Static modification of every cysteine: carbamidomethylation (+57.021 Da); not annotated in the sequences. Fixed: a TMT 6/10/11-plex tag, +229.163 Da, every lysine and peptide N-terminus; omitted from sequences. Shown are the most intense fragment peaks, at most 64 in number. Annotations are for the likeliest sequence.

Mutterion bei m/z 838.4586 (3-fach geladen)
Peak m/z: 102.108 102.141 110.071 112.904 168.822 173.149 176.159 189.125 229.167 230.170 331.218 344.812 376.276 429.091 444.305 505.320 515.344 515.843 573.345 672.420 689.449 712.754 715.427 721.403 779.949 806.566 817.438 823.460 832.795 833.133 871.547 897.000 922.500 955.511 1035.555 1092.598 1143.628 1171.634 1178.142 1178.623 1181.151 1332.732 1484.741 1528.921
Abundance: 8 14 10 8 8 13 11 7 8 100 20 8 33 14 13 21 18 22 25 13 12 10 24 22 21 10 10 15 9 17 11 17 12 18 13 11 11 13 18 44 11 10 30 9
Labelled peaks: 376.276 = y1+, 505.320 = y2+, 721.403 = y4+, 955.511 = y6+, 1035.555 = y14++, 331.218 = b1+, 444.305 = b2+, 573.345 = b3+, 672.420 = b4+, 515.344 = b5++, 715.427 = b9++, 779.949 = b10++, 823.460 = b11++, 897.000 = b12++, 832.795 = precursor-NH3+++, 515.843 = b5++ 13C, 833.133 = precursor-NH3+++ 13C
Top candidate: TLEVKPSSEESFSEEK (confidence 99%)
Mods: only the fixed ones; Calculated monoisotopic mass: 2512.3517 Da; Share of listed intensity explained: 43%; Bond coverage: 11 of 15; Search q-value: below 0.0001; Protein match: Family with sequence similarity 135, member A (Fam135a, A0A8I5ZQV8); Residues: 682-697; Order taken from the database: P6-E9, S13-E14

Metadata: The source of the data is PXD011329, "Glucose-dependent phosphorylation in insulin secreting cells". The biological material was derived from Rattus norvegicus. Digested with trypsin. Acquisition was done on LTQ Orbitrap Elite.